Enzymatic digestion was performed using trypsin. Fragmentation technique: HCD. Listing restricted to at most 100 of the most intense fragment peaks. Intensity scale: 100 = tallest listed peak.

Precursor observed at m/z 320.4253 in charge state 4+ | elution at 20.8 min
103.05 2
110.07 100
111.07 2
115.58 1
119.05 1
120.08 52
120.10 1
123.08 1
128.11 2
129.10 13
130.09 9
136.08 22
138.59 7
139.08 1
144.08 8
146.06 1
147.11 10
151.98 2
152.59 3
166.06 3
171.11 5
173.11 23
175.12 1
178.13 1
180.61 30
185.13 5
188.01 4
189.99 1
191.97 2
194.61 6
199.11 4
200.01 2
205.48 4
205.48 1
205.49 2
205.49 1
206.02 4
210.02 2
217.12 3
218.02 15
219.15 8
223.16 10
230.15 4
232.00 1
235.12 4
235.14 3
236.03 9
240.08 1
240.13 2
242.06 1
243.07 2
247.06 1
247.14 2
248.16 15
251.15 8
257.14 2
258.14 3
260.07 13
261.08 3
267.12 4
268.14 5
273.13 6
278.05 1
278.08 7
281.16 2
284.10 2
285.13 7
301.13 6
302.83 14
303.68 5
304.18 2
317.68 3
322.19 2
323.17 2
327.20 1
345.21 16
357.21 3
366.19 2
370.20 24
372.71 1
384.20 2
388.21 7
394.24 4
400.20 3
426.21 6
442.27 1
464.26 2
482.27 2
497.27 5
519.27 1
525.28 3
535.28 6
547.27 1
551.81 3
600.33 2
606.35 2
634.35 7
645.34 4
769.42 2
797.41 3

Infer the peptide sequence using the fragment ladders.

For the precursor at m/z 320.4253 in charge state 4+, the neutral mass is 1277.672 Da.

For the y series, read from the C-terminus and start from water plus a proton (19.018):
y1 147.11: +128.09 = K
y2 248.16: +101.05 = T
y3 345.21: +97.05 = P
y4 482.27: +137.06 = H
y5 645.34: +163.07 = Y
Taking the last y ion from MH+ leaves 633.34 = an unassigned stretch

b ions read from the N-terminal end; the starting point is a proton (1.007):
b2 251.15: +250.14 = a gap that fits H + L/I (order open)
b3 388.21: +137.06 = H
b4 535.28: +147.07 = F
b5 634.35: +99.07 = V
b6 797.41: +163.06 = Y

Result: [gap 250.14]HFVYHPTK, incomplete where a mass is shown.

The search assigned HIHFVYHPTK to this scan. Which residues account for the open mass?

250.14 = HI (calculated 250.143)
Peptide mass: 1277.667 Da (calculated).

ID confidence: 99%
Identified fragments: 110.07 immonium H, 120.08 immonium F, 370.20 b3-H2O, 173.11 y3^2, 136.08 immonium Y, 345.21 y3, 248.16 y2, 129.10 y1-H2O, 147.11 y1, 223.16 a2, 130.09 y1-NH3, 219.15 internal-FV-CO, 251.15 b2, 634.35 b5, 388.21 b3, 285.13 internal-HF, 194.61 b3^2, 273.13 internal-YH-CO, 535.28 b4, 301.13 internal-YH, 171.11 internal-PT-CO, 268.14 b4^2, 235.12 internal-HP, 199.11 internal-PT, 230.15 y2-H2O, 645.34 y5, 797.41 b6, 400.20 internal-VYH, 317.68 b5^2, 384.20 internal-HFV, 482.27 y4, 464.26 y4-H2O, 606.35 a5, 323.17 y5^2, 247.14 internal-FV, 769.42 a6, 257.14 internal-HF-CO, 327.20 y3-H2O, 547.27 internal-HFVY, 372.71 y6^2